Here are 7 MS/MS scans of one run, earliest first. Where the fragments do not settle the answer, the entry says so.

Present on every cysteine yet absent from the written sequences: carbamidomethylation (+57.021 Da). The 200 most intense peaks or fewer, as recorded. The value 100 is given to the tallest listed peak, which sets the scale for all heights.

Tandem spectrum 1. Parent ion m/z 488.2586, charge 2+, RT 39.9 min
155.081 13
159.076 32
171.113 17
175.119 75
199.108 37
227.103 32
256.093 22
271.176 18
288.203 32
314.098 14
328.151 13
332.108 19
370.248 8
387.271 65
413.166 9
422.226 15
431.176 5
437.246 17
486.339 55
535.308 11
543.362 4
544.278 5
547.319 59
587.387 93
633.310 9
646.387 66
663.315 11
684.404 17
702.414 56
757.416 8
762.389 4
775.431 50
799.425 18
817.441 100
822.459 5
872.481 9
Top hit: GTDDTVVLR
Match probability: 99%
Modified residues: none | Mass error: -0.6 ppm | Explained intensity: 61% | Cleavages seen: 7 of 8 | Species: Salmo salar | Observed mass: 974.503 Da
Annotation: 159.076 is b2, 175.119 is y1, 256.093 is b3-18, 271.176 is y2-17, 288.203 is y2, 314.098 is int TDD-18, 332.108 is int TDD, 370.248 is y3-17, 387.271 is y3, 431.176 is int DDTV, 486.339 is y4, 587.387 is y5, 684.404 is y6-18, 702.414 is y6, 799.425 is y7-18, 817.441 is y7
Probable second peptide in the scan: TPEVSTALR [z=2] - 199.108 is b2, 328.151 is b3, 547.319 is y5, 646.387 is y6, 775.431 is y7, 872.481 is y8

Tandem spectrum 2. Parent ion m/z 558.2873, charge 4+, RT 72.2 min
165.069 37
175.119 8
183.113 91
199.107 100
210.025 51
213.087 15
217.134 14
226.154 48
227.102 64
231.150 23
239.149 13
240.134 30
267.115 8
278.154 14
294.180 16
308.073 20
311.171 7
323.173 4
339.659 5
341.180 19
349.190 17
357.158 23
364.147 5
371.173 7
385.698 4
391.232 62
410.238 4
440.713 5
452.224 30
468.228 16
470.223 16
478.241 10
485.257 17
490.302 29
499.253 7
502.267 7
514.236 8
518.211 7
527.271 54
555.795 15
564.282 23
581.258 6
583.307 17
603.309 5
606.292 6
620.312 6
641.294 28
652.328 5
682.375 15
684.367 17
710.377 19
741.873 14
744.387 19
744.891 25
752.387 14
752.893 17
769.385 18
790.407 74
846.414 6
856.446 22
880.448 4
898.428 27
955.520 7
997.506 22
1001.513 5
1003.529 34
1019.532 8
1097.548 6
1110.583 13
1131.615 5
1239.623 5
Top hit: M(+15.99)CPLPKPMQKPGMIDVPFK
Match probability: 85%
Modified residues: oxidation on M1 | Mass error: +0.8 ppm | Explained intensity: 16% | Cleavages seen: 8 of 18 | Observed mass: 2229.120 Da
Annotation: 294.180 is y2, 308.073 is b2, 391.232 is y3, 490.302 is y4, 502.267 is y9^2+, 518.211 is b4, 744.387 is y13^2+, 744.891 is y13^2+ isotope, 1003.529 is y9, 1131.615 is y10

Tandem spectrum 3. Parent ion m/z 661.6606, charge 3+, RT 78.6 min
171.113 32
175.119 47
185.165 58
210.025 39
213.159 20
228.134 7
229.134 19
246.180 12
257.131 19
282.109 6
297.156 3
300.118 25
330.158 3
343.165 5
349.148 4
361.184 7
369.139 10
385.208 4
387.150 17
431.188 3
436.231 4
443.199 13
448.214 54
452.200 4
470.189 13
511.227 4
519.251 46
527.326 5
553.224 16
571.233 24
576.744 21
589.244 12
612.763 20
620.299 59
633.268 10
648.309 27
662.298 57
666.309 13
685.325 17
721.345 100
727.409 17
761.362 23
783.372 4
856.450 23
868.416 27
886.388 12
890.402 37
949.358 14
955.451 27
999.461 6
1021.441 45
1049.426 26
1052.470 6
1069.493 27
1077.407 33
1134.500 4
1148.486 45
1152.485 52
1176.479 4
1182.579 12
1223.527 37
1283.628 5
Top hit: VLPSDSTTLNSFTTASADR
Match probability: 99%
Modified residues: none | Mass error: +0.4 ppm | Explained intensity: 42% | Cleavages seen: 12 of 18 | Species: Salmo salar | Observed mass: 1981.960 Da
Annotation: 175.119 is y1, 185.165 is a2, 213.159 is b2, 282.109 is int PSD-18, 300.118 is int PSD, 361.184 is y3, 387.150 is int PSDS, 431.188 is y4-17, 448.214 is y4, 519.251 is y5, 589.244 is int PSDSTT, 620.299 is y6, 721.345 is y7, 868.416 is y8, 955.451 is y9, 1052.470 is y10-17, 1069.493 is y10, 1182.579 is y11, 1283.628 is y12

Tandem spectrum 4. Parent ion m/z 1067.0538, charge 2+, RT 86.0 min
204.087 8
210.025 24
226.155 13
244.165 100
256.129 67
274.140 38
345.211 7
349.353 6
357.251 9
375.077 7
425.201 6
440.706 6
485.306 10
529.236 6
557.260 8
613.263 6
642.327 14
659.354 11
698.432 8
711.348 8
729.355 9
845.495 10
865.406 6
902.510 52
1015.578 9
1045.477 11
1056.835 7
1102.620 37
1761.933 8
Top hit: SSVVNSGSNAQSIGFNVQIPK
Match probability: 90%
Modified residues: none | Mass error: +3.2 ppm | Explained intensity: 71% | Cleavages seen: 9 of 20 | Species: Salmo salar | Observed mass: 2132.093 Da
Annotation: 226.155 is y2-18, 244.165 is y2, 256.129 is b3-18, 274.140 is b3, 357.251 is y3, 485.306 is y4, 557.260 is b6-17, 698.432 is y6, 845.495 is y7, 902.510 is y8, 1015.578 is y9, 1102.620 is y10

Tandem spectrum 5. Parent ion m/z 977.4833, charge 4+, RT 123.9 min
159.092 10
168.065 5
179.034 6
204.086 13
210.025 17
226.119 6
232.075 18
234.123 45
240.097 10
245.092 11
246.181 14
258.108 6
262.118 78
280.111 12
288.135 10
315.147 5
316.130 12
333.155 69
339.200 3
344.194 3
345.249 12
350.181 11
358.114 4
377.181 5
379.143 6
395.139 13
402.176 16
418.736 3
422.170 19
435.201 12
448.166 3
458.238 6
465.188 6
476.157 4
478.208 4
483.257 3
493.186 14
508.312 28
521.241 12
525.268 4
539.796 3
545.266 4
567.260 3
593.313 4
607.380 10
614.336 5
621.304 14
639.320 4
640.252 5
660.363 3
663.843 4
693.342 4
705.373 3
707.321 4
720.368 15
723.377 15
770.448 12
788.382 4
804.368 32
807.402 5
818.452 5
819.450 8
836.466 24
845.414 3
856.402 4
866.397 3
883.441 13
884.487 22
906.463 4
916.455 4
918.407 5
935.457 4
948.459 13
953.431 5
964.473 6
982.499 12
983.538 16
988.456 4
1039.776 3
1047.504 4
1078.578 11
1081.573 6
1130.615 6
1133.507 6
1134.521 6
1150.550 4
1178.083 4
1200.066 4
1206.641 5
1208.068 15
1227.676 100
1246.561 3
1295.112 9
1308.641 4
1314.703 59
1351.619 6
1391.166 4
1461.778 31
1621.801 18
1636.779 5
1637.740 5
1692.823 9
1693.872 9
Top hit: LGHISNTLLEQLSSPQTSNHLWVAFSQNPWVCDK
Match probability: 90%
Modified residues: only the fixed ones | Mass error: -3.0 ppm | Explained intensity: 17% | Cleavages seen: 13 of 33 | Species: Salmo salar | Observed mass: 3905.904 Da
Annotation: 159.092 is Imm-W, 418.736 is b8^2+, 422.170 is y3, 521.241 is y4, 539.796 is b10^2+, 567.260 is y9^2+, 660.363 is b12^2+, 705.373 is b7-18, 707.321 is y5, 723.377 is b7, 804.368 is y6, 818.452 is b8-18, 819.450 is b8-17, 836.466 is b8, 918.407 is y7, 935.457 is y15-17^2+, 1078.578 is b10, 1133.507 is y9, 1150.550 is y19-17^2+, 1206.641 is b11, 1351.619 is y11, 1636.779 is y13, 1693.872 is b30^2+

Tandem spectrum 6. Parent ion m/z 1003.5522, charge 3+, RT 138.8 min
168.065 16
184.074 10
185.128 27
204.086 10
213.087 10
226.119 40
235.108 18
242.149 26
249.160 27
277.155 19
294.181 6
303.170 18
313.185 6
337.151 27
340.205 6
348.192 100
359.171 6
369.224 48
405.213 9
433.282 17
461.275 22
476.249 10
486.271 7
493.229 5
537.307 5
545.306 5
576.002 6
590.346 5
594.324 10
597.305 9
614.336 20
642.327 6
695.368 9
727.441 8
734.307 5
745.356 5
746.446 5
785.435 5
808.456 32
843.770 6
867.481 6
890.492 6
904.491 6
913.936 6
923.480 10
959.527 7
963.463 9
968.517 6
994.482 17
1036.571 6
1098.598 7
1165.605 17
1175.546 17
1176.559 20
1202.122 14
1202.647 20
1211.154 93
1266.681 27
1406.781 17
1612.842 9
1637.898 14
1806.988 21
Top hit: LAYLQPQLFQGLTELKELDLTGNYLK
Match probability: 90%
Modified residues: none | Mass error: +2.6 ppm | Explained intensity: 35% | Cleavages seen: 12 of 25 | Observed mass: 3007.635 Da
Annotation: 185.128 is b2, 348.192 is b3, 405.213 is int YLQ, 433.282 is a4, 461.275 is b4, 476.249 is int AYLQ, 486.271 is int PQLF, 537.307 is y4, 594.324 is y5, 695.368 is y6, 808.456 is y7, 923.480 is y8, 959.527 is y17-17^2+, 1036.571 is y9, 1165.605 is y10, 1202.647 is b10, 1406.781 is y12, 1806.988 is y16

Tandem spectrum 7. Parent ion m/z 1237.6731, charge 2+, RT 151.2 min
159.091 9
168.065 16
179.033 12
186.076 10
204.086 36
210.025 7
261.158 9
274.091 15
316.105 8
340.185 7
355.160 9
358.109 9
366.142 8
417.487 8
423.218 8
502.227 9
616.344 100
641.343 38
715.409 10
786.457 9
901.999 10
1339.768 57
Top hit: LFENGVTFNIPELTLAVPSWVK
Match probability: 60%
Observed mass: 2473.332 Da
Annotation: 159.091 is Imm-W, 261.158 is b2, 340.185 is int IPE, 616.344 is y5, 715.409 is y6, 786.457 is y7, 1339.768 is y12

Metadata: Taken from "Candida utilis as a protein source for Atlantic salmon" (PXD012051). Sample species: Salmo salar. Experimental condition: material: blood plasma. The peptides result from digestion with trypsin. Instrument | Q Exactive.